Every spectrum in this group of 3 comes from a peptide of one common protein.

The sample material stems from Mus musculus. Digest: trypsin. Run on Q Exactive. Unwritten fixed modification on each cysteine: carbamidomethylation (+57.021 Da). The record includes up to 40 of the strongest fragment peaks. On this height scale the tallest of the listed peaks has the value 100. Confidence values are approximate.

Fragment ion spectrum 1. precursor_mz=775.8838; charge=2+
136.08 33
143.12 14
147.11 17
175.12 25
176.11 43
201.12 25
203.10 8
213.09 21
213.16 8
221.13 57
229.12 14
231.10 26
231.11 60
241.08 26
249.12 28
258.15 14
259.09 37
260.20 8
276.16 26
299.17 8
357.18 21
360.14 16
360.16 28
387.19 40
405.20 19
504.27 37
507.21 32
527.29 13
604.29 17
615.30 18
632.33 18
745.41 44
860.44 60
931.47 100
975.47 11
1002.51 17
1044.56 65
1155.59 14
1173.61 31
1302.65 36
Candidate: FTEELADLQVEEK, 0.99
Peak labels:
- y8+, 931.47
- y9+, 1044.56
- y7+, 860.44
- b2-H2O+, 231.11
- a2+, 221.13
- y6+, 745.41
- y3-H2O+, 387.19
- int(EE), 259.09
- y4+, 504.27
- y11+, 1302.65
- b4+, 507.21
- y10+, 1173.61
- b3-H2O+, 360.16
- b2+, 249.12
- int(EE-H2O), 241.08
- int(TE), 231.10
- y2+, 276.16
- int(DL-CO), 201.12
- int(DLQ), 357.18
- int(TE-H2O), 213.09
- y3+, 405.20
- y5+, 632.33
- y5-NH3+, 615.30
- y1+, 147.11
- int(TEE), 360.14
- y2-H2O+, 258.15
- y10-H2O+, 1155.59
- int(DL), 229.12
- int(TE-CO), 203.10

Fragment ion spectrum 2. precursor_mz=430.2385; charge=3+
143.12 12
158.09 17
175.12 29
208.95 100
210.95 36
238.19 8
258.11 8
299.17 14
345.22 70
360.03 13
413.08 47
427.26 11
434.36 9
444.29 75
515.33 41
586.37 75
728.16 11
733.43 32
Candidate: NAIGEAFAAVGLR, 0.99
Peak labels:
- y4+, 444.29
- y6+, 586.37
- y3+, 345.22
- y5+, 515.33
- y7+, 733.43
- y1+, 175.12
- a2+, 158.09
- b3+, 299.17
- y4-NH3+, 427.26
- int(GEA), 258.11

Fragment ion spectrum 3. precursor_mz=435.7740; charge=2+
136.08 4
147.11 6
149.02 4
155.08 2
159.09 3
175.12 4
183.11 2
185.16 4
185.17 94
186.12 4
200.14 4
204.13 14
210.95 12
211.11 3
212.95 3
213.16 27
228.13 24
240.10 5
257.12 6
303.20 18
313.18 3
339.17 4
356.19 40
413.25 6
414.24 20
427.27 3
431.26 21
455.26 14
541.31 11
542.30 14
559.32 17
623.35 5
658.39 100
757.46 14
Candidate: LVVQQVGK, 0.99
Peak labels:
- y6+, 658.39
- a2+, 185.17
- int(VQQ), 356.19
- b2+, 213.16
- int(VQ), 228.13
- y4+, 431.26
- y4-NH3+, 414.24
- y3+, 303.20
- y5+, 559.32
- y7+, 757.46
- y5-NH3+, 542.30
- y2+, 204.13
- int(VVQQ), 455.26
- int(QQ), 257.12
- y4-H2O+, 413.25
- y1+, 147.11
- y2-H2O+, 186.12
- int(VQ-CO), 200.14

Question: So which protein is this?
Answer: Obscurin (Obscn, A2AAJ9).